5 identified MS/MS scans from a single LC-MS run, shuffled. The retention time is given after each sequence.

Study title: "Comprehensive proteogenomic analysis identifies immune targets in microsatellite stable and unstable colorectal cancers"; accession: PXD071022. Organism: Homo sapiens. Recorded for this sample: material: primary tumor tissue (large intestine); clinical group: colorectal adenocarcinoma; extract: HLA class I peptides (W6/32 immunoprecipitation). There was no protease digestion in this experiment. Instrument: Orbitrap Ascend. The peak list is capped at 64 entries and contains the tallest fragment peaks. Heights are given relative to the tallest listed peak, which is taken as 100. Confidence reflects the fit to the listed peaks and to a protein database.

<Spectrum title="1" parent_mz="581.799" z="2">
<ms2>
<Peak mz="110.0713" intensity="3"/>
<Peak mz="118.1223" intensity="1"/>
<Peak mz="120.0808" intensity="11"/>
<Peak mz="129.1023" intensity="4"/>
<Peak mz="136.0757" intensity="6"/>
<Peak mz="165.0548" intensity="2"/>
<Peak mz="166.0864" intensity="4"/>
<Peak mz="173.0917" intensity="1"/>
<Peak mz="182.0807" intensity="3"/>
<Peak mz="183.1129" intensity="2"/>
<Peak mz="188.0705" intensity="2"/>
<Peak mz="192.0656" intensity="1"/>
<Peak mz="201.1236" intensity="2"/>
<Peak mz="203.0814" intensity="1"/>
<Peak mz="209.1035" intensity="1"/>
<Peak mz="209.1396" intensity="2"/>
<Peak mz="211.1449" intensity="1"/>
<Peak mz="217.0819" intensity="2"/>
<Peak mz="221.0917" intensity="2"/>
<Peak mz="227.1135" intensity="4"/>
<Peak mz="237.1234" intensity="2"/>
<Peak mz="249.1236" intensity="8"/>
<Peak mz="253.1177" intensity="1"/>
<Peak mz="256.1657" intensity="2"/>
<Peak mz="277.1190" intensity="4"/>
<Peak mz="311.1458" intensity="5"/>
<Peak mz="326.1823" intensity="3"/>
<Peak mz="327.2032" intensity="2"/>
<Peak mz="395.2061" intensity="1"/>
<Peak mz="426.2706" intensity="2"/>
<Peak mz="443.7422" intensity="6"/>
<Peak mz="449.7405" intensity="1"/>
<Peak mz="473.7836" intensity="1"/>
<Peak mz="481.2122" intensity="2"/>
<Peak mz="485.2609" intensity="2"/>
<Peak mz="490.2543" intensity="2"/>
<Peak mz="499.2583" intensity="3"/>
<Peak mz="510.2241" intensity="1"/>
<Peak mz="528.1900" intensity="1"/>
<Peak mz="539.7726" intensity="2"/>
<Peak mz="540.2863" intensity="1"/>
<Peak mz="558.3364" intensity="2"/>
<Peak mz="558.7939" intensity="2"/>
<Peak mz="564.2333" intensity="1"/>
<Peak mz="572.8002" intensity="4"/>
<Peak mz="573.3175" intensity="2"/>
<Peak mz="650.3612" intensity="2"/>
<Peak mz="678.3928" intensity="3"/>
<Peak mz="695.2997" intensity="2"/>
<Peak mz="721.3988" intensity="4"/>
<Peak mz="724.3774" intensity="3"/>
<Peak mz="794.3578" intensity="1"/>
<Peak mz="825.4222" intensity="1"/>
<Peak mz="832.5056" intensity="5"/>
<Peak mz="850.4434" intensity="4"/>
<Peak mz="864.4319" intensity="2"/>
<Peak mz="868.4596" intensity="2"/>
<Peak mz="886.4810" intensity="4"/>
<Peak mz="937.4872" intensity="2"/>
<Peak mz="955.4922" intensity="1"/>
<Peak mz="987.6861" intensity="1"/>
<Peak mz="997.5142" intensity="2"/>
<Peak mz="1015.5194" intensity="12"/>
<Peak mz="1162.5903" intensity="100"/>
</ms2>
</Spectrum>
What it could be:
#1 FEYRKTTAF [very strong, 99%]
Peak identities: 1162.5903: precursor, 1015.5194: y8, 120.0808: imm(F), 249.1236: a2, 136.0757: imm(Y), 443.7422: y7++, 277.1190: b2, 886.4810: y7, 166.0864: y1, 499.2583: b8++, 724.3774: b5, 237.1234: y2, 997.5142: b8, 490.2543: b8-H2O++, 868.4596: y7-H2O, 825.4222: b6
Eluted at 50.2 min

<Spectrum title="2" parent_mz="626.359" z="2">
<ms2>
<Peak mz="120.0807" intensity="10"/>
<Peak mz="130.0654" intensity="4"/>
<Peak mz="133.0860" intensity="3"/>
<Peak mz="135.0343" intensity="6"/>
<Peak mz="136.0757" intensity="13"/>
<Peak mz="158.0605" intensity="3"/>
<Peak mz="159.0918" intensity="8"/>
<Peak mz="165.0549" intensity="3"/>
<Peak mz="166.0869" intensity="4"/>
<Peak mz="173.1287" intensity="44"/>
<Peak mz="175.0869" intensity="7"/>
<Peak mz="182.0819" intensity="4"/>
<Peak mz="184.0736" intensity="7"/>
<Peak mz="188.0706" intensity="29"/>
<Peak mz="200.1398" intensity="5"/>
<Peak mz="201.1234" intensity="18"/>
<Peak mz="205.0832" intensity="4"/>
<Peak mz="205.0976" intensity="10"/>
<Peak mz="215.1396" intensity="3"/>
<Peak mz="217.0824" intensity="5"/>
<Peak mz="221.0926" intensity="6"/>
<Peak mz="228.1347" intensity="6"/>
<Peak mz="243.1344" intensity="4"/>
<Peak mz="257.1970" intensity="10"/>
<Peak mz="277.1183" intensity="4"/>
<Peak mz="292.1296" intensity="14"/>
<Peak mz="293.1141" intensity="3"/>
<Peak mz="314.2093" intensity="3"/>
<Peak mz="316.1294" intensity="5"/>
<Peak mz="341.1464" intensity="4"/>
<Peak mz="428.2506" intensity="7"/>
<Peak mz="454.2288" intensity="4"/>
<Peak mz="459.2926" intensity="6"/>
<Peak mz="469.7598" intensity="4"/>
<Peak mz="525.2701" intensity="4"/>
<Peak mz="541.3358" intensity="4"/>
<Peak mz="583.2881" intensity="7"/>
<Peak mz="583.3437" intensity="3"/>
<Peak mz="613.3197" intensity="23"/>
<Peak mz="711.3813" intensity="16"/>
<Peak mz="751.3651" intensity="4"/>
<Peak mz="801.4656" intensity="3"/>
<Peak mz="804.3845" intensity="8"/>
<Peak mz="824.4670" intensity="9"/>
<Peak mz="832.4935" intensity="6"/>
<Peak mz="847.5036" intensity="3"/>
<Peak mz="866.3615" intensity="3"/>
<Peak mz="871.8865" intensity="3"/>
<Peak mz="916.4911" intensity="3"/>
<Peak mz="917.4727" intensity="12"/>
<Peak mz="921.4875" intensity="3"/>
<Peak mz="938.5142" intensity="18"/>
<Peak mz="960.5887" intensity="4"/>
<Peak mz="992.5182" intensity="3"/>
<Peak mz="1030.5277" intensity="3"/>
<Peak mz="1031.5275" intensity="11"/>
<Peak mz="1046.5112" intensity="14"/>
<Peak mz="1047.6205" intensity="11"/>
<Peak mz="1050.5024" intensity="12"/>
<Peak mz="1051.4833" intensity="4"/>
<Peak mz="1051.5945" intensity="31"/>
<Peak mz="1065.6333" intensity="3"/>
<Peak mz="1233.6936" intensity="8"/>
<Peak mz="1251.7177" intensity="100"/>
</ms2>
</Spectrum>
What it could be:
#1 SLLNIKYKSW [very strong, 99%]
Peak identities: 1251.7177: precursor, 173.1287: a2, 1051.5945: y8, 938.5142: y7, 201.1234: b2, 711.3813: y5, 292.1296: y2, 136.0757: imm(Y), 1047.6205: b9, 205.0976: y1, 824.4670: y6, 159.0918: imm(W), 583.2881: y4, 428.2506: b4, 832.4935: b7, 960.5887: b8, 469.7598: y7++, 541.3358: b5, 921.4875: y7-NH3, 314.2093: b3
Eluted at 84.6 min

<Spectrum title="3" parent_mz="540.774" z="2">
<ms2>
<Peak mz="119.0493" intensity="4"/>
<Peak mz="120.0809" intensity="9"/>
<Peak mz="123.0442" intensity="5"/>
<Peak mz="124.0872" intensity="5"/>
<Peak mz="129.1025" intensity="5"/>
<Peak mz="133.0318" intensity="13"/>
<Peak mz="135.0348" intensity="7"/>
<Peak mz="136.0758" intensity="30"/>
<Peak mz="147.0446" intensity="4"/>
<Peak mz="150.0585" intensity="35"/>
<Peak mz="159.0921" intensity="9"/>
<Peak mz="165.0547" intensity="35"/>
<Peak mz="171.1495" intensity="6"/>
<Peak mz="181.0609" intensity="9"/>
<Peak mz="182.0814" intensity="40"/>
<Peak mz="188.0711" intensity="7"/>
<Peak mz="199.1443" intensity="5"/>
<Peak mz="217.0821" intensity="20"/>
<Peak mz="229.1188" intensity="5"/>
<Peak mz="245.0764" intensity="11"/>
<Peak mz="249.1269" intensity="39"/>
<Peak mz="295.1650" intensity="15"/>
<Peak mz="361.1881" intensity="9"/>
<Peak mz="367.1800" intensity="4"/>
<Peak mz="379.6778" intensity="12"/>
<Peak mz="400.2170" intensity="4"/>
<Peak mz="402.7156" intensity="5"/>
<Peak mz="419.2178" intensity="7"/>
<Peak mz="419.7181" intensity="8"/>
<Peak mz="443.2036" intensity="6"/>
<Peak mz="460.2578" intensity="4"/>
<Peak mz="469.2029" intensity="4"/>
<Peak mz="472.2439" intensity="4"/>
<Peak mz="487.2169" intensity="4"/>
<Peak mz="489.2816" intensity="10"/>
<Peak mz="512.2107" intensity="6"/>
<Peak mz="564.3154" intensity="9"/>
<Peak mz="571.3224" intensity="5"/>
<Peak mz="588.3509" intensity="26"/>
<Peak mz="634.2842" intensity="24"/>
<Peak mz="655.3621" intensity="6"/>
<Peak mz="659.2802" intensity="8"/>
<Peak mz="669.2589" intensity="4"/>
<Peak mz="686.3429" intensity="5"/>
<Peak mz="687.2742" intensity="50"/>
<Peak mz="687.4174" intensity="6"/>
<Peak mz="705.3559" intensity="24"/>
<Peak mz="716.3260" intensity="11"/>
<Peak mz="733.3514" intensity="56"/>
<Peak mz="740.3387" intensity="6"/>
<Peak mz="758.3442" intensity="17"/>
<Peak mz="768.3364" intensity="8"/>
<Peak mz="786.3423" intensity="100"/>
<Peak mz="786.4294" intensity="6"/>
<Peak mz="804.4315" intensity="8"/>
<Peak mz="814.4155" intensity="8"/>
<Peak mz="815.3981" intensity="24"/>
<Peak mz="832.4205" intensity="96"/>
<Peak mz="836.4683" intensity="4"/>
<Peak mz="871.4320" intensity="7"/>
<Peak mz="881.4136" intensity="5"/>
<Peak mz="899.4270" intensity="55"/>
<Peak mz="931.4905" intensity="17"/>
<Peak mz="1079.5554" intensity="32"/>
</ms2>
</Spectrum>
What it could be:
#1 DEKNFVVVM [very strong, 99%]
Peak identities: 832.4205: b7, 733.3514: b6, 249.1269: y2, 150.0585: y1, 634.2842: b5, 705.3559: a6, 815.3981: b7-NH3, 217.0821: a2, 931.4905: b8, 716.3260: b6-NH3, 245.0764: b2, 489.2816: int(KNFV), 120.0809: imm(F), 361.1881: int(NFV), 814.4155: b7-H2O, 804.4315: a7, 487.2169: b4, 367.1800: b6++, 460.2578: int(NFVV), 836.4683: y7, 469.2029: b4-H2O
Eluted at 81.1 min

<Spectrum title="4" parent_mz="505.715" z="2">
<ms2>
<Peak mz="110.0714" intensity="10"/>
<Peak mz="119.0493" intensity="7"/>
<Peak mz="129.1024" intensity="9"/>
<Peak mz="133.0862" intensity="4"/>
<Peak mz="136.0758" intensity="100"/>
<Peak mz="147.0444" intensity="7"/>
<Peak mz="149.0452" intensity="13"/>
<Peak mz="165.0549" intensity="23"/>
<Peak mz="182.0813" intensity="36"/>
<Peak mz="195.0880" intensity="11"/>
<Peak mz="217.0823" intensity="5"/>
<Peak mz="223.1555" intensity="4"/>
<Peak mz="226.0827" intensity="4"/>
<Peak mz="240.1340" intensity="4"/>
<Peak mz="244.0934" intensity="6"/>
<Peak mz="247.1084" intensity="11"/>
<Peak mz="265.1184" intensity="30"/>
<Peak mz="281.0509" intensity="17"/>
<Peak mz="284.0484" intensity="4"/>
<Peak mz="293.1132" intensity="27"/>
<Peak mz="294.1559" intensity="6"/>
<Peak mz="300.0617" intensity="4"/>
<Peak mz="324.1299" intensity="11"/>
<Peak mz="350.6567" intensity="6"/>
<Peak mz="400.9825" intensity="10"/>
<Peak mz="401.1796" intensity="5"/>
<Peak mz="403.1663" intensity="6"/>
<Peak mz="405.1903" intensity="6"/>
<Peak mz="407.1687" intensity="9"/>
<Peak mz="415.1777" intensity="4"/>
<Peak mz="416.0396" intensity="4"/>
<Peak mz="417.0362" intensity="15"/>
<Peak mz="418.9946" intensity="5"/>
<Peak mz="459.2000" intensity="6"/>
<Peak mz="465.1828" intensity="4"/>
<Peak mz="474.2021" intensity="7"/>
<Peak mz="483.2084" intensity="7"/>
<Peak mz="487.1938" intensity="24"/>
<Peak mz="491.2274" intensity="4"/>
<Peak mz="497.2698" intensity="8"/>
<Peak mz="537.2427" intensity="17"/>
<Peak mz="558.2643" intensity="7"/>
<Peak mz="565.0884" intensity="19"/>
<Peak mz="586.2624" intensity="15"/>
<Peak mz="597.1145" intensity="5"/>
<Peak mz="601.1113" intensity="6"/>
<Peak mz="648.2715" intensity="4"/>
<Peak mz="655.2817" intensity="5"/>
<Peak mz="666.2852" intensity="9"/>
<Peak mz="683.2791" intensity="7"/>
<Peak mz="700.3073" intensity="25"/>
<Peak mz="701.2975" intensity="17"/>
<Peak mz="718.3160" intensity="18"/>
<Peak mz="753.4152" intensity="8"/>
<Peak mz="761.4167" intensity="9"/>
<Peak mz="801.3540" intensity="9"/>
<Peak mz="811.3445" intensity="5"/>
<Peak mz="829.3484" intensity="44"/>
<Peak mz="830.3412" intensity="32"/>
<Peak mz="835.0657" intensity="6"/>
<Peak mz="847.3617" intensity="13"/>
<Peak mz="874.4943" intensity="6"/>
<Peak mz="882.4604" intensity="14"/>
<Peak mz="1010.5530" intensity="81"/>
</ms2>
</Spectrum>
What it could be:
#1 YEGHVNEY [very strong, 99%]
Peak identities: 136.0758: imm(Y), 829.3484: b7, 182.0813: y1, 265.1184: a2, 293.1132: b2, 700.3073: b6, 487.1938: b4, 718.3160: y6, 586.2624: b5, 847.3617: y7, 195.0880: int(GH), 324.1299: int(EGH), 110.0714: imm(H), 801.3540: a7, 558.2643: a5, 683.2791: b6-NH3, 294.1559: int(GHV), 350.6567: b6++, 244.0934: int(NE), 459.2000: a4, 811.3445: b7-H2O, 415.1777: b7++, 226.0827: int(NE-H2O)
Eluted at 30.6 min

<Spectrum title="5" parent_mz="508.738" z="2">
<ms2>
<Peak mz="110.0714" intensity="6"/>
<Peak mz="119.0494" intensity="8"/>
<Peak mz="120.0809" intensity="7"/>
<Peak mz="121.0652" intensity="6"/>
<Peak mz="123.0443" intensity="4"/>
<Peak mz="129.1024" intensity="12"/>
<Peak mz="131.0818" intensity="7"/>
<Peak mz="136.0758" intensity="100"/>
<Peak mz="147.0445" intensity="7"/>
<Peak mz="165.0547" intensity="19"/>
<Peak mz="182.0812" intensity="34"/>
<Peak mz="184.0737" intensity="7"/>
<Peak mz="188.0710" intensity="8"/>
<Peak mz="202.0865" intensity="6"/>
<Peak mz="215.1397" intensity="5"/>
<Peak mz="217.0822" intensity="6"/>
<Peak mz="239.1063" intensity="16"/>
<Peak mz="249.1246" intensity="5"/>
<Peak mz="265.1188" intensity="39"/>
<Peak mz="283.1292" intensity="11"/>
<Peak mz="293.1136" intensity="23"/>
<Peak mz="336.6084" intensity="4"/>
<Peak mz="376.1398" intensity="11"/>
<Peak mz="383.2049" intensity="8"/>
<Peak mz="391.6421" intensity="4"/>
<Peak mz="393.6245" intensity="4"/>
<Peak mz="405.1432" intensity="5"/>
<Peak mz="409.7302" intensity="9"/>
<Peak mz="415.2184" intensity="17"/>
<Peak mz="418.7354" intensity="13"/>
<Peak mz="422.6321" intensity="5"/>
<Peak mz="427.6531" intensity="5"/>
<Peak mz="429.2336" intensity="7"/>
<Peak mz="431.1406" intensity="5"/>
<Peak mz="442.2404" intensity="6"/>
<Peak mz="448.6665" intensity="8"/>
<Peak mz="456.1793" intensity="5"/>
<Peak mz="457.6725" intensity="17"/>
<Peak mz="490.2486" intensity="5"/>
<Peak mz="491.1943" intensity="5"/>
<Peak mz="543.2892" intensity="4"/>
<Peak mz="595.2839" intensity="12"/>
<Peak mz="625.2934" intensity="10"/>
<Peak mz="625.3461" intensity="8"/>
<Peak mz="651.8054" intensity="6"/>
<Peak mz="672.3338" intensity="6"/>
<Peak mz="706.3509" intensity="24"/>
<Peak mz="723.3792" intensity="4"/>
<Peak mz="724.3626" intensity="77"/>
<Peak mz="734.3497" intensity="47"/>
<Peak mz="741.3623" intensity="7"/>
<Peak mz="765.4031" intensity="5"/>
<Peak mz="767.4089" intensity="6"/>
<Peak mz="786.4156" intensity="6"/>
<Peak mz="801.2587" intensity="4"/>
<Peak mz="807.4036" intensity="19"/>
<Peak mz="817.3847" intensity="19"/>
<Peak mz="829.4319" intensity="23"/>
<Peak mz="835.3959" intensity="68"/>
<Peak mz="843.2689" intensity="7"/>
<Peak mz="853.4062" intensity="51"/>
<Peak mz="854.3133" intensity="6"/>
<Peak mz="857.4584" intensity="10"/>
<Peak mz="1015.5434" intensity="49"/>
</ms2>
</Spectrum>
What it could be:
#1 YEVRGETY [very strong, 99%]
Peak identities: 136.0758: imm(Y), 724.3626: y6, 835.3959: b7, 853.4062: y7, 734.3497: b6, 265.1188: a2, 182.0812: y1, 706.3509: y6-H2O, 293.1136: b2, 807.4036: a7, 817.3847: b7-H2O, 283.1292: y2, 625.2934: y5, 442.2404: int(EVRG)
Eluted at 39.4 min